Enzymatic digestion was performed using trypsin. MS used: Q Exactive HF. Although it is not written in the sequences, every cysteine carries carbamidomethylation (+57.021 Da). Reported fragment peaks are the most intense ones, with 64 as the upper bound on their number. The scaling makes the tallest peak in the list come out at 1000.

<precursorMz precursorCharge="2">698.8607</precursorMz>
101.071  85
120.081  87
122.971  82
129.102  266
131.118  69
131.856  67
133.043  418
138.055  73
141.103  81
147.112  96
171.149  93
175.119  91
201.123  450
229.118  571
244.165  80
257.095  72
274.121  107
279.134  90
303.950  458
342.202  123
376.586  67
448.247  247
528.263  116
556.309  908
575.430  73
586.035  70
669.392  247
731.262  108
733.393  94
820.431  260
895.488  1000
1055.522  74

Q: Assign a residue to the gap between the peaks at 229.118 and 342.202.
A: The residue mass of leucine or isoleucine (L/I) is 113.084, which matches the gap of 113.084.

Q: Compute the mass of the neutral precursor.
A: It comes to 1395.707 Da, via (m/z − 1.00728) × 2.

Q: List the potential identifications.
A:
- EVLCPELPPGSAK (very strong)

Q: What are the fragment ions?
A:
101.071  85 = ?
120.081  87 = ?
122.971  82 = ?
129.102  266 = y1-H2O
131.118  69 = ?
131.856  67 = ?
133.043  418 = imm C(cam)
138.055  73 = ?
141.103  81 = ?
147.112  96 = y1
171.149  93 = ?
175.119  91 = ?
201.123  450 = a2
229.118  571 = b2
244.165  80 = ?
257.095  72 = ?
274.121  107 = internal LC
279.134  90 = ?
303.950  458 = ?
342.202  123 = b3
376.586  67 = ?
448.247  247 = y9^2+
528.263  116 = y10^2+
556.309  908 = y6
575.430  73 = ?
586.035  70 = ?
669.392  247 = y7
731.262  108 = ?
733.393  94 = ?
820.431  260 = ?
895.488  1000 = y9
1055.522  74 = y10

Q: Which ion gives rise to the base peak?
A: That's y9 at m/z 895.488, in other words the last 9 residues (PELPPGSAK), charge 1+.

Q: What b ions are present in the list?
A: b2 and b3.

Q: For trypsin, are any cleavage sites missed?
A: None.